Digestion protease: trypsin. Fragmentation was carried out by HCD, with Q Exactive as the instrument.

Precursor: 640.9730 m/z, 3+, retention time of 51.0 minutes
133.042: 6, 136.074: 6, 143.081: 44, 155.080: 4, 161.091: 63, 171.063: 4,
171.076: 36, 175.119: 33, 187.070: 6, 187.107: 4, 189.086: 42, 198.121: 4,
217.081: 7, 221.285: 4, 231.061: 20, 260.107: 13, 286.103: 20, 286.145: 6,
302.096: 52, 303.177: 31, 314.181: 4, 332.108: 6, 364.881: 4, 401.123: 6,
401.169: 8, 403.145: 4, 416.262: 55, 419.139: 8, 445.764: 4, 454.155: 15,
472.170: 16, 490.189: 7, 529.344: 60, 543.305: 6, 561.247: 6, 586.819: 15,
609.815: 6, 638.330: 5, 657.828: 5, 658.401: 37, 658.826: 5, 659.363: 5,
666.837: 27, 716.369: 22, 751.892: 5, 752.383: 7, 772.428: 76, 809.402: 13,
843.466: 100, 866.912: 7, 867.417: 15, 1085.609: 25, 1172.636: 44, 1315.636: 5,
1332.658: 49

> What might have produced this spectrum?
1. STDDAVC[+57.0215]SK[+114.0429]ANELLQR: 0.99

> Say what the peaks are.
m/z 843.466: y7
m/z 772.428: y6
m/z 161.091: a2
m/z 529.344: y4
m/z 416.262: y3
m/z 302.096: int(DDA)
m/z 1332.658: y10
m/z 1172.636: y9
m/z 189.086: b2
m/z 171.076: b2-H2O
m/z 175.119: y1
m/z 303.177: y2
m/z 666.837: y10++
m/z 1085.609: y8
m/z 716.369: y11++
m/z 286.103: b3-H2O
m/z 231.061: int(DD)
m/z 472.170: b5-H2O
m/z 586.819: y9++
m/z 867.417: y14++ iso1
m/z 809.402: y13++
m/z 260.107: int(VC[+57.0215])
m/z 419.139: b4
m/z 866.912: y14++
m/z 217.081: int(TD)
m/z 133.042: imm. C(cam)
m/z 561.247: int(C[+57.0215]SK[+114.0429]A)
m/z 332.108: int(TDD)
m/z 187.070: int(DA)
m/z 543.305: y8++
m/z 751.892: y12++
m/z 1315.636: y10-NH3
m/z 657.828: y10-H2O++
m/z 314.181: int(K[+114.0429]A)
m/z 403.145: int(TDDA)

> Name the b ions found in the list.
b2 and b4.

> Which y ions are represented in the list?
y1, y2, y3, y4, y6, y7, y8, y9, y10, y11, y12, y13 and y14.

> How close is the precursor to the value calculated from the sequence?
The calculated m/z equals 640.9742; accordingly, the error equals -1.8 ppm.

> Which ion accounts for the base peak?
m/z: 843.466 | Ion: y7 | Description: the last 7 residues (ANELLQR), charge 1+